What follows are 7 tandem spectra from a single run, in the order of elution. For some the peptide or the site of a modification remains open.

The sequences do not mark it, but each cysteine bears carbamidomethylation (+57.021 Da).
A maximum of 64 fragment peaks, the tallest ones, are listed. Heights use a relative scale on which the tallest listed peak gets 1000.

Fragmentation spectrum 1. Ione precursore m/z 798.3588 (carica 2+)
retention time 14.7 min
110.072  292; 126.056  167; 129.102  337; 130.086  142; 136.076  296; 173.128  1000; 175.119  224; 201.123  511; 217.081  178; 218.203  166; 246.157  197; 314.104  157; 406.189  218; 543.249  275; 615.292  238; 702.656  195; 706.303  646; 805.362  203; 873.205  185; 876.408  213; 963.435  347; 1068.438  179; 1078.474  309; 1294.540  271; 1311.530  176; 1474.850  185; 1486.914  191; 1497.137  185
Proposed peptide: SLTSEDSAVYHCAR
Chance of being right: 0.75
Assignments:
m/z 110.07: imm. H
m/z 136.08: imm. Y
m/z 173.13: a2
m/z 175.12: y1
m/z 201.12: b2
m/z 217.08: internal SE
m/z 246.16: y2
m/z 406.19: y3
m/z 543.25: y4
m/z 706.30: y5
m/z 805.36: y6
m/z 876.41: y7
m/z 963.44: y8
m/z 1078.47: y9
m/z 1294.54: y11

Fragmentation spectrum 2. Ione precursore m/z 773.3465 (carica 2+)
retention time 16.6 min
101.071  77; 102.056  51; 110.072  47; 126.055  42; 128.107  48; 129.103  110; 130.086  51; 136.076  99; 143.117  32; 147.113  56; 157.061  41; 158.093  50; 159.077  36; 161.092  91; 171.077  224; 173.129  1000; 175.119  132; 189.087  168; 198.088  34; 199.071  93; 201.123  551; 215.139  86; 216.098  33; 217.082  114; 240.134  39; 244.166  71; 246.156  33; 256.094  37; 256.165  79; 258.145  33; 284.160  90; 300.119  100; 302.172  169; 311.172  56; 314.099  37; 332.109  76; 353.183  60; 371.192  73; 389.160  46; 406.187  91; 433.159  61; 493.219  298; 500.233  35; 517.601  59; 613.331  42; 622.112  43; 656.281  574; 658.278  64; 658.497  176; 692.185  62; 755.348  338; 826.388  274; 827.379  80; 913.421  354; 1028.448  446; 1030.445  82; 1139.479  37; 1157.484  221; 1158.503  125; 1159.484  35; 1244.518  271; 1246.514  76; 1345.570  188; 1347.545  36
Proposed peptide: SLTSEDSAVYSCAR
Chance of being right: 0.75
Assignments:
m/z 102.06: imm. E
m/z 136.08: imm. Y
m/z 158.09: y1-NH3
m/z 159.08: internal SA
m/z 161.09: internal TS-CO
m/z 171.08: internal TS-H2O
m/z 173.13: a2
m/z 175.12: y1
m/z 189.09: internal TS
m/z 199.07: internal SE-H2O
m/z 201.12: b2
m/z 215.14: internal LT
m/z 217.08: internal SE
m/z 240.13: internal SAV-H2O
m/z 246.16: y2
m/z 258.15: internal SAV
m/z 284.16: b3-H2O
m/z 302.17: b3
m/z 314.10: internal SED-H2O
m/z 332.11: internal SED
m/z 371.19: b4-H2O
m/z 389.16: y3-NH3
m/z 406.19: y3
m/z 433.16: internal TSED
m/z 493.22: y4
m/z 500.23: b5-H2O
m/z 656.28: y5
m/z 755.35: y6
m/z 826.39: y7
m/z 913.42: y8
m/z 1028.45: y9
m/z 1139.48: y10-H2O
m/z 1157.48: y10
m/z 1244.52: y11
m/z 1345.57: y12

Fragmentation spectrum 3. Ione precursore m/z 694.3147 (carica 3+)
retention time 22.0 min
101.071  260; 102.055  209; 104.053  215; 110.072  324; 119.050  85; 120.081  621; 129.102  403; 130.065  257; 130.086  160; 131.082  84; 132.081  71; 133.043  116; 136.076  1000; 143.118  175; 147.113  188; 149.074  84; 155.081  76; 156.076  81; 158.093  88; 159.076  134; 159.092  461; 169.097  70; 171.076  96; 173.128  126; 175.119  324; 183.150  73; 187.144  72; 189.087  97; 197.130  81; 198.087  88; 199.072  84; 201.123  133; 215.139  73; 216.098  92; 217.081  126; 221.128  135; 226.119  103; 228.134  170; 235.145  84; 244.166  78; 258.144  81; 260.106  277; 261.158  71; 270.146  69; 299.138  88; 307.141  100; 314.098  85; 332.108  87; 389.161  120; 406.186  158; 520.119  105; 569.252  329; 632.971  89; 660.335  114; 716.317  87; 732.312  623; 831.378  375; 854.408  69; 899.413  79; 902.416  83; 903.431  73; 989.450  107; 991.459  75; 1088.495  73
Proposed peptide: MQLSSLTSEDSAVYYCAR
Chance of being right: 0.99
Bonds covered: 9 of 17
Peptide ends: one end was not made by the enzyme
Assignments:
m/z 101.07: imm. Q
m/z 102.06: imm. E
m/z 104.05: imm. M
m/z 133.04: imm. C(cam)
m/z 136.08: imm. Y
m/z 158.09: y1-NH3
m/z 175.12: y1
m/z 258.14: internal SAV
m/z 260.11: b2
m/z 314.10: internal SED-H2O
m/z 332.11: internal SED
m/z 389.16: y3-NH3
m/z 406.19: y3
m/z 569.25: y4
m/z 660.34: b6
m/z 732.31: y5
m/z 831.38: y6
m/z 902.42: y7
m/z 989.45: y8

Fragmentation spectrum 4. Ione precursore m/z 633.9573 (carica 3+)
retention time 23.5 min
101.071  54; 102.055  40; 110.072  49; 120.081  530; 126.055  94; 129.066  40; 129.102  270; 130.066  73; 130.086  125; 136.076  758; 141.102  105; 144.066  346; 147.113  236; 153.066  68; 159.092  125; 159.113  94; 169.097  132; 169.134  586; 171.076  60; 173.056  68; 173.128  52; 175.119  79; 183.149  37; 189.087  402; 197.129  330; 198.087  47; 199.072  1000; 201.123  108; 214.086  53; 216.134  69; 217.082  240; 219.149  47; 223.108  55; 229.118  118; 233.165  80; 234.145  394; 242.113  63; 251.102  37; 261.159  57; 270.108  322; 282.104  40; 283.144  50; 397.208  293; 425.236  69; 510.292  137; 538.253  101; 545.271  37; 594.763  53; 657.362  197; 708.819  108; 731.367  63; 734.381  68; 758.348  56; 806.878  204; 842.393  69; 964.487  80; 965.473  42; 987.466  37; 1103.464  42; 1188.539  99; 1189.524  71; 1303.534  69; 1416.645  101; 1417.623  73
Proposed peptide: DTAPVLDSDGSYFIYSK with a sodium ion in place of a proton (+21.982 Da); the site is not settled
Chance of being right: 0.90
Assignments:
m/z 120.08: imm. F
m/z 129.10: y1-H2O
m/z 130.09: y1-NH3
m/z 136.08: imm. Y
m/z 141.10: internal AP-CO
m/z 147.11: y1
m/z 169.10: internal AP
m/z 169.13: internal PV-CO
m/z 189.09: a2
m/z 197.13: internal PV
m/z 199.07: b2-H2O
m/z 201.12: internal LD-CO
m/z 216.13: y2-H2O
m/z 217.08: b2
m/z 223.11: internal SY-CO
m/z 229.12: internal LD
m/z 233.17: internal FI-CO
m/z 234.15: y2
m/z 251.10: internal SY
m/z 261.16: internal FI
m/z 270.11: b3-H2O
m/z 397.21: y3
m/z 510.29: y4
m/z 538.25: y14(3+)
m/z 594.76: y10(2+)
m/z 657.36: y5
m/z 708.82: y12(2+)
m/z 758.35: y13(2+)
m/z 806.88: y14(2+)
m/z 842.39: y15(2+)
m/z 1303.53: y11

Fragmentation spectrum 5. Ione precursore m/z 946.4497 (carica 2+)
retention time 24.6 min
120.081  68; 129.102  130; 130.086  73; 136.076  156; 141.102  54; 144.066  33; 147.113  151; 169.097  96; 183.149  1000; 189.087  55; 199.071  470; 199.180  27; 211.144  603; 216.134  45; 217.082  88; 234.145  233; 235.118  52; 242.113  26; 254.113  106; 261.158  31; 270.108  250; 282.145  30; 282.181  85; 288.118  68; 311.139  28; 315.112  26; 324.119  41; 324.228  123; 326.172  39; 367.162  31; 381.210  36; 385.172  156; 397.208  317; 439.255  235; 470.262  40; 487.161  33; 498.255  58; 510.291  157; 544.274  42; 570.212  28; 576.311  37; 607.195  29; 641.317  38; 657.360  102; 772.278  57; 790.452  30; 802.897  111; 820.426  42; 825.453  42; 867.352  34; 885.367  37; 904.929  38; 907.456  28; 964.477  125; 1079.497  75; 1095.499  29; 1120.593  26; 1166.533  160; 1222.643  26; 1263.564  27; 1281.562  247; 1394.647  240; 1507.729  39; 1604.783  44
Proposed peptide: unassigned

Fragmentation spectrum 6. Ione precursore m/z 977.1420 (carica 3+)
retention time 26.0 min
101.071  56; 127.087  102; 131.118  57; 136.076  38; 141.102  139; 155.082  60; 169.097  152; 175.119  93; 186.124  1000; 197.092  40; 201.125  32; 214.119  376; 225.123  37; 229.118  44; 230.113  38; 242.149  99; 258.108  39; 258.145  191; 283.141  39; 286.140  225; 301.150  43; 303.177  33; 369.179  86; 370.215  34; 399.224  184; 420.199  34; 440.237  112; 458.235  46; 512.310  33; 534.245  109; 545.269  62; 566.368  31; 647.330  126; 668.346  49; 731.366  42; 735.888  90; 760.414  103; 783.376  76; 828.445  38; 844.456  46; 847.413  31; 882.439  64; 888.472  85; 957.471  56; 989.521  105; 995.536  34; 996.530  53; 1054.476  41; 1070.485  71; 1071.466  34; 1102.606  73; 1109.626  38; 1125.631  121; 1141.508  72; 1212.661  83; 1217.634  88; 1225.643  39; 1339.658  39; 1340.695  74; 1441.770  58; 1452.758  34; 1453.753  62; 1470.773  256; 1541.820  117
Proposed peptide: NVNTGDVNVEM(+15.99)NAAPGIDLTQLLNNMR
Chance of being right: 0.65
Could also be: NVNTGDVNVEMNAAP(+15.99)GIDLTQLLNNMR (prob. 0.25)
Assignments, assuming the first:
m/z 101.07: imm. Q
m/z 175.12: y1
m/z 186.12: a2
m/z 197.09: b2-NH3
m/z 214.12: b2
m/z 286.14: internal GID
m/z 399.22: internal GIDL
m/z 420.20: y3
m/z 534.25: y4
m/z 647.33: y5
m/z 760.41: y6
m/z 888.47: y7
m/z 989.52: y8
m/z 1102.61: y9
m/z 1217.63: y10

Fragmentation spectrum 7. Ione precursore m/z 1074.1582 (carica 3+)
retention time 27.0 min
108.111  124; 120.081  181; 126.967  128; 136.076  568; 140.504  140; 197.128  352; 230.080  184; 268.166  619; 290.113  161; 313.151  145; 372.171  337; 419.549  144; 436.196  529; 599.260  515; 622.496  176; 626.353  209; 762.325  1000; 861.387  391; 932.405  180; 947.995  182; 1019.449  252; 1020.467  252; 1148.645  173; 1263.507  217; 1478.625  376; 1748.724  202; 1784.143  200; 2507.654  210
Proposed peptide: LTAVTSASTAYM(+15.99)ELSSLTNEDSAVYYCTR
Chance of being right: 0.90
Bonds covered: 7 of 28
Assignments:
m/z 136.08: imm. Y
m/z 197.13: b2-H2O
m/z 268.17: b3-H2O
m/z 436.20: y3
m/z 599.26: y4
m/z 626.35: b7-H2O
m/z 762.33: y5
m/z 861.39: y6
m/z 1019.45: y8
m/z 1263.51: y10
m/z 1478.63: y12
m/z 1748.72: y15-NH3

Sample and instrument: Enzymatic digestion was performed using trypsin. Fragmentation: HCD; instrument: Q Exactive HF.